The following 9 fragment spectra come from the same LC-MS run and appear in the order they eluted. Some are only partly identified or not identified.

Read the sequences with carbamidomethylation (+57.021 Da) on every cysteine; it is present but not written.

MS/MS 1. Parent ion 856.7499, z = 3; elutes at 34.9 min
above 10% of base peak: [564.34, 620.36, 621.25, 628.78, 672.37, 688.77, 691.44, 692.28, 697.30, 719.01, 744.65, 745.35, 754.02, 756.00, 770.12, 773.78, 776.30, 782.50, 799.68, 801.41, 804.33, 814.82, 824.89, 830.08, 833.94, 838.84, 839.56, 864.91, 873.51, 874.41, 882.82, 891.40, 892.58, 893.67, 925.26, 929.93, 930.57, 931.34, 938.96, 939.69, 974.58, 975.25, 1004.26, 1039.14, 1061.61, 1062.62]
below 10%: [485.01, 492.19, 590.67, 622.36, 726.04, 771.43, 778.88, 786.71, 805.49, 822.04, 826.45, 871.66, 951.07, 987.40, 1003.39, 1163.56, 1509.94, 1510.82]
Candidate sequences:
#1 IEHSTERNSSDSYGLSIAGANSGSK selected as M+1, probability 0.90
Chemical formula: C104H167N33O43
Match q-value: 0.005
Observed mass: 2567.228 Da (M+1 peak)
Assigned peaks: 492.19: y5, 620.36: y7, 621.25: y7 13C, 628.78: b11(2+), 672.37: b12(2+), 691.44: y8, 692.28: y8 13C, 697.30: b6, 754.02: b13(2+), 778.88: b23(3+), 782.50: b14(2+), 804.33: y9, 805.49: y9 13C, 838.84: b15(2+), 882.82: b16(2+), 891.40: y10, 892.58: y10 13C, 929.93: b17-18(2+), 938.96: b17(2+), 974.58: b18(2+), 987.40: y11-17, 1003.39: b19(2+), 1004.26: y11, 1061.61: y12

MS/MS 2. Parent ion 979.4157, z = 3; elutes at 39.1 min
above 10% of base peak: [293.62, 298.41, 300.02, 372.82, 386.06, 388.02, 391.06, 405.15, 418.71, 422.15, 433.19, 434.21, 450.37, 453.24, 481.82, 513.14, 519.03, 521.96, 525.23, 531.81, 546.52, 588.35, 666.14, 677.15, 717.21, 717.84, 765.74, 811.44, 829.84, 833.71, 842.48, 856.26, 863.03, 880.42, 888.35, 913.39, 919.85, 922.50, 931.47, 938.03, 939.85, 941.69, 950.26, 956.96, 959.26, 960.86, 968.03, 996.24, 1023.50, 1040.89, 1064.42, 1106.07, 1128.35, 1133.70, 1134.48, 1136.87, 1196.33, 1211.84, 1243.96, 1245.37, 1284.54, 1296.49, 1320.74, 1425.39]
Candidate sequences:
#1 YGNDGYGENQNTGGNWM(ox)TSEPGSDRGR selected as M+1, probability 0.35
#2 YGNDGYGENQNTGGN(deam)WM(ox)TSEPGSDRGR, probability 0.20
#3 YGNDGYGENQN(deam)TGGNWM(ox)TSEPGSDRGR, probability 0.15
#4 YGNDGYGEN(deam)QNTGGNWM(ox)TSEPGSDRGR, probability 0.05
#5 anything else, probability 0.25
Either deamidation, or the instrument picked a heavier isotope.
Observed mass: 2935.225 Da (M+1 peak)
Assigned peaks for the leading candidate: 372.82: y7(2+), 433.19: b4-17, 450.37: b4, 677.15: b13-18(2+), 829.84: y23(3+), 919.85: y17(2+), 938.03: b17(2+), 1040.89: y19(2+), 1133.70: y21(2+), 1243.96: y23(2+)

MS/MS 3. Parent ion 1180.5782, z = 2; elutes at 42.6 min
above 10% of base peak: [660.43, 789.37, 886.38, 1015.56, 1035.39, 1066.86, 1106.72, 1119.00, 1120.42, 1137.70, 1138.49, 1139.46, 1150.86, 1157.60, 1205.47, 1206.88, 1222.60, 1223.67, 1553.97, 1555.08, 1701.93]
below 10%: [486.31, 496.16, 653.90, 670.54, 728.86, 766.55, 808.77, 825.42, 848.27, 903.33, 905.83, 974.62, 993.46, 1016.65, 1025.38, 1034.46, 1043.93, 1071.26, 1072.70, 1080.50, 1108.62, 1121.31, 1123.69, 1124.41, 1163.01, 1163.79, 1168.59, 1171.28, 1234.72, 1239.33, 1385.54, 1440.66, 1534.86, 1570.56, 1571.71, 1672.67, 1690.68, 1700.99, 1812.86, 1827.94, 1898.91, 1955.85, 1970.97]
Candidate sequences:
#1 LSEAIRHWN(deam)DYANESGQNVR, probability 0.30
#2 LSEAIRHWNDYANESGQNVR selected as M+1, probability 0.25
#3 LSEALRHWNDYANESGQNVR selected as M+1, probability 0.25
#4 LSEAIRHWNDYAN(deam)ESGQNVR, probability 0.15
Observed mass: 2359.142 Da
Assigned peaks for the leading candidate: 486.31: a5, 496.16: b5-18, 660.43: y6, 670.54: b6, 789.37: y7, 886.38: y8-17, 903.33: y8, 974.62: y9, 993.46: b8, 1108.62: b9, 1124.41: y19(2+), 1137.70: y10, 1205.47: b10-18, 1234.72: y11-18, 1440.66: b12-17, 1553.97: y13 or b13-18, 1672.67: y14-18 or a14, 1690.68: y14, 1700.99: b14, 1827.94: b16-17, 1955.85: b17-17

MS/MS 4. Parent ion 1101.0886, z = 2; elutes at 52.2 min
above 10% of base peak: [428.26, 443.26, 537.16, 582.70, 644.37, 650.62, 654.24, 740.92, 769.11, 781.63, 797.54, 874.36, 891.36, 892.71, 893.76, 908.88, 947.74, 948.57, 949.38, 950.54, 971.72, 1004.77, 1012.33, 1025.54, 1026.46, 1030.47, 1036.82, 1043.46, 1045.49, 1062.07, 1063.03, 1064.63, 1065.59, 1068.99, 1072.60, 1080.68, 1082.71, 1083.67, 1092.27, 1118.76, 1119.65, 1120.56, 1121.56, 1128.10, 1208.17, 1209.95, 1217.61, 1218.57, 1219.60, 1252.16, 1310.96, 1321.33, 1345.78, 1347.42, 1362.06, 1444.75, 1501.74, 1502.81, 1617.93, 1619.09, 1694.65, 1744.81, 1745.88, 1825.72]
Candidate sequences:
#1 ALAEAGADGVKVGIGPGSICTTR selected as M+1, probability 0.99
Chemical formula: C92H158N28O32S
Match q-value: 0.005
Observed mass: 2200.163 Da (M+1 peak)
Assigned peaks: 428.26: a5, 537.16: y4, 650.62: y5, 874.36: y8-17, 891.36: y8, 908.88: y19(2+), 948.57: y9, 949.38: y9 13C, 1064.63: b12-18, 1082.71: b12, 1118.76: y11, 1217.61: y12, 1218.57: y12 13C, 1345.78: y13, 1444.75: y14, 1501.74: y15, 1502.81: y15 13C, 1744.81: y18, 1745.88: y18 13C

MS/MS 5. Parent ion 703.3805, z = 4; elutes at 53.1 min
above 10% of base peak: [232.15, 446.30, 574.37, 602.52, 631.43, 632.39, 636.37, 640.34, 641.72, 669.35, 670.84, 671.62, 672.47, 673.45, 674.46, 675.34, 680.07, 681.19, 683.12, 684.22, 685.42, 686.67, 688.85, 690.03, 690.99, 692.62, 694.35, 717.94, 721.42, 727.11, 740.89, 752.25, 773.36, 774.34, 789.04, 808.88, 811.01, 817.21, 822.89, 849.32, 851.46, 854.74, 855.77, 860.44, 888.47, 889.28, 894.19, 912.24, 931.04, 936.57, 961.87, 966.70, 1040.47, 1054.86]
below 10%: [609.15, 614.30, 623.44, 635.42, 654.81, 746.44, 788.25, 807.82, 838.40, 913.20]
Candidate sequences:
#1 TFTAKPETVKRDWYVVDAAGQTLGR selected as M+1, probability 0.90
Chemical formula: C126H197N35O38
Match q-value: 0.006
Observed mass: 2809.493 Da (M+1 peak)
Assigned peaks: 232.15: y2, 446.30: y4, 574.37: y5, 614.30: y6-17, 631.43: y6, 632.39: y6 13C, 641.72: b16(3+), 680.07: b17(3+), 685.42: y7-17, 727.11: b19(3+), 773.36: y8, 774.34: y8 13C, 854.74: y23(3+), 888.47: y9, 889.28: y9 13C, 912.24: b15(2+), 1054.86: b18(2+)

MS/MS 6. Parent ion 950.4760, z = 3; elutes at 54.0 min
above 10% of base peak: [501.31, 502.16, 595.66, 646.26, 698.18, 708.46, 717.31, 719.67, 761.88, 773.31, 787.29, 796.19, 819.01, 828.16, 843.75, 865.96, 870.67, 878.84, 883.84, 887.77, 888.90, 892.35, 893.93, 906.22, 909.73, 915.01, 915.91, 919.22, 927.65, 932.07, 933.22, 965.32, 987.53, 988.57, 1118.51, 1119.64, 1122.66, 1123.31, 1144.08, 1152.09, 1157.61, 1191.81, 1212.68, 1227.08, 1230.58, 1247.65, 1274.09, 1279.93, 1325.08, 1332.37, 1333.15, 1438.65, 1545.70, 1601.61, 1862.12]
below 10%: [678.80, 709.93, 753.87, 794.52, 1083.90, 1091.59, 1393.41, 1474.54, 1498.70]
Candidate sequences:
#1 GQPLAYNKDNQEDKEPLFDAADTLR selected as M+1, probability 0.90
Chemical formula: C123H190N34O44
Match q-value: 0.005
Observed mass: 2848.406 Da (M+1 peak)
Assigned peaks: 646.26: y6, 865.96: b15(2+), 888.90: y23(3+), 892.35: b24(3+), 987.53: b9, 1118.51: y10, 1191.81: y20(2+), 1227.08: y21(2+), 1230.58: b22(2+) or y11-17, 1247.65: y11, 1332.37: y23(2+), 1601.61: b14

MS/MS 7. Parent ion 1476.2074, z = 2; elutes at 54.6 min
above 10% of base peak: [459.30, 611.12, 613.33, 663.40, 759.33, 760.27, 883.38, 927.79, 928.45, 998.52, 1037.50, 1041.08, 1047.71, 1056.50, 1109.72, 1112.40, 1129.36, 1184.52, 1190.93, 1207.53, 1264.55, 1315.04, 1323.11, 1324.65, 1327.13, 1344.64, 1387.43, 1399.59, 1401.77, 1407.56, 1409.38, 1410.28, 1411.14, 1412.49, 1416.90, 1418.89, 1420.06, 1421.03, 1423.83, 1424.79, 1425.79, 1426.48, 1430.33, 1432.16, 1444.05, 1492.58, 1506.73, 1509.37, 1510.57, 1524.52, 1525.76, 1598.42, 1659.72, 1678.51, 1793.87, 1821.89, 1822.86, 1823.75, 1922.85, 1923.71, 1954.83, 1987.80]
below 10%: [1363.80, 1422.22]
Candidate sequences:
#1 ADEQNLDNQTPEATPAAEGAPAGEDLVAR selected as M+1, probability 0.90
Chemical formula: C121H192N36O50
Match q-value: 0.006
Observed mass: 2950.400 Da (M+1 peak)
Assigned peaks: 759.33: y7, 760.27: y7 13C, 883.38: b8-17, 998.52: y10, 1037.50: y11-18, 1112.40: b10-17, 1129.36: b10, 1184.52: y12, 1423.83: y15, 1426.48: b13, 1506.73: y16-18, 1510.57: b14-17, 1821.89: y19, 1822.86: y19 13C, 1922.85: y20, 1923.71: y20 13C

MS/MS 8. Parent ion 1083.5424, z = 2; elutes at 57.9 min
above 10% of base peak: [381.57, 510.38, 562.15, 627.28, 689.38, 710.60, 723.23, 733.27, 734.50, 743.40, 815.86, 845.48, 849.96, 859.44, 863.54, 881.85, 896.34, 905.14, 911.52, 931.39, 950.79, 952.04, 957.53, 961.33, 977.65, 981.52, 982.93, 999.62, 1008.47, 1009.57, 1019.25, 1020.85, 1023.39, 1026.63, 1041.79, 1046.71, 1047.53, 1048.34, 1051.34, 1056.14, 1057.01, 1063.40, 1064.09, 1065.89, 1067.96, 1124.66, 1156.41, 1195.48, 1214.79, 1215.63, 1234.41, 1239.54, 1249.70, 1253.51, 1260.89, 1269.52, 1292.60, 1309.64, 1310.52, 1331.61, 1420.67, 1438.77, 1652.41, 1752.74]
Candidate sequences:
#1 LADDVTLQNADIYGNGSSGVR selected as M+1, probability 0.90
Chemical formula: C90H145N27O35
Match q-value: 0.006
Observed mass: 2165.070 Da (M+1 peak)
Assigned peaks: 562.15: y6, 733.27: y8, 896.34: y9, 1009.57: y10, 1023.39: b10-18, 1026.63: y20(2+), 1041.79: b10, 1124.66: y11, 1156.41: b11, 1195.48: y12, 1269.52: b12, 1292.60: y13-17, 1309.64: y13, 1310.52: y13 13C

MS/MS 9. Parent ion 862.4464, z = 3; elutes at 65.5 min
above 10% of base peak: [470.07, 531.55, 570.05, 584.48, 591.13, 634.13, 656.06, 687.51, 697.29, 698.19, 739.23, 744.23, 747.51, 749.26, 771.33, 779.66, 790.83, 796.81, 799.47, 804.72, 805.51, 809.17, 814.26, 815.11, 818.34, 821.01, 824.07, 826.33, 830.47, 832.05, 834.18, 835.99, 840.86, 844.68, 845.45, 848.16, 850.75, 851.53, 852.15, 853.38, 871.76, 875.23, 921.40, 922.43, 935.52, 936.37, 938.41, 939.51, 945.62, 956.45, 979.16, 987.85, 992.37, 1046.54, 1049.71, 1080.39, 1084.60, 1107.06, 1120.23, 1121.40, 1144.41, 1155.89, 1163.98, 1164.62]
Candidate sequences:
#1 EENDNLQLAALEQEEKQAATLAR selected as M+1, probability 0.98
Chemical formula: C107H178N32O42
Observed mass: 2584.317 Da (M+1 peak)
Assigned peaks: 687.51: y12(2+), 697.29: b6-18, 744.23: y13(2+), 779.66: y14(2+), 799.47: b14(2+), 815.11: y15(2+), 826.33: b7-17, 871.76: y16(2+), 935.52: y17(2+), 938.41: b8-18, 956.45: b8, 992.37: y18(2+) or b17(2+), 1163.98: y21(2+)

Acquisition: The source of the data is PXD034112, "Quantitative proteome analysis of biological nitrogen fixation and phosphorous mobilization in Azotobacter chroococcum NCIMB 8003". Label-free quantitative proteomics of the free-living diazotroph Azotobacter chroococcum grown under nitrogen-fixing (diazotrophic) and/or phosphorus-mobilizing conditions. Cells were sampled at matched growth and consumption rates to compare proteome changes between conditions. The dataset was later reanalysed to test how statistical methods affect functional enrichment. Recorded for this sample: organism: Azotobacter chroococcum; strain: NCIMB 8003; material: cells. Digest: trypsin. Note that the data were acquired on Orbitrap Fusion with CID fragmentation. Expect fragment mass errors of up to 0.5 m/z.